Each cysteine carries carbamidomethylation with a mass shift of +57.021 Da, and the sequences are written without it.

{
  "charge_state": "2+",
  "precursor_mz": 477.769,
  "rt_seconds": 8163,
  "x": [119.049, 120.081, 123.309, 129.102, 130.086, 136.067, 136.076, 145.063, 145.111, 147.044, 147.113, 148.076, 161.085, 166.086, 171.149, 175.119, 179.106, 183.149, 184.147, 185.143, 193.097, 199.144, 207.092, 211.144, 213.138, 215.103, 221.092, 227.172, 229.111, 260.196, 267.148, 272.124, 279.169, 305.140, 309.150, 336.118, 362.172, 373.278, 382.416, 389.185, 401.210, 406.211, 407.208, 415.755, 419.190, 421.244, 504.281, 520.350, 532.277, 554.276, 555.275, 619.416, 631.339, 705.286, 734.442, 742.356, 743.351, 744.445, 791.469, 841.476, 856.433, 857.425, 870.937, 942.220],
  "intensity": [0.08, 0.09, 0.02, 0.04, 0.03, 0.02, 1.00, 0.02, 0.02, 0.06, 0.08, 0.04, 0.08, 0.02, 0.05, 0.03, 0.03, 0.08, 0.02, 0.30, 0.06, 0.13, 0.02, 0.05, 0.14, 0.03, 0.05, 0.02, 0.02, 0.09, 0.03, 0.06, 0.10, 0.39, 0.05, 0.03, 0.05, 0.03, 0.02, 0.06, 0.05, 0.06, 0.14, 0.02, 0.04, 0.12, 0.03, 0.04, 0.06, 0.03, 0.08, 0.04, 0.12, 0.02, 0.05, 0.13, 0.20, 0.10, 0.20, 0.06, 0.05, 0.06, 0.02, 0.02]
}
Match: YGDVFLLK (firm, 99%)
PTMs: none
Molecular formula: C47H71N9O12
Intensity explained: 37%
Cleavages seen: 7 of 7
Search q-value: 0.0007
Order not shown by the fragments: none
Fragment matches:
imm. F: 120.081
y1-H2O+: 129.102
y1-NH3+: 130.086
imm. Y: 136.076
y1+: 147.113
a2+: 193.097
b2+: 221.092
y2+: 260.196
int GDV: 272.124
b3+: 336.118
int DVF: 362.172
y3+: 373.278
int GDVF: 419.190
y4+: 520.350
y5+: 619.416
y6+: 734.442
y7+: 791.469

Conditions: The sample was prepared from Physcomitrium patens. Sample details: material: protonema; treatment: high light; time: 1 h; mixed genotypes: wild type background (plastid roGFP2 sensor line) and gr1 knockout. enzyme=trypsin. For these measurements the instrument was Q Exactive and fragmentation was done by HCD.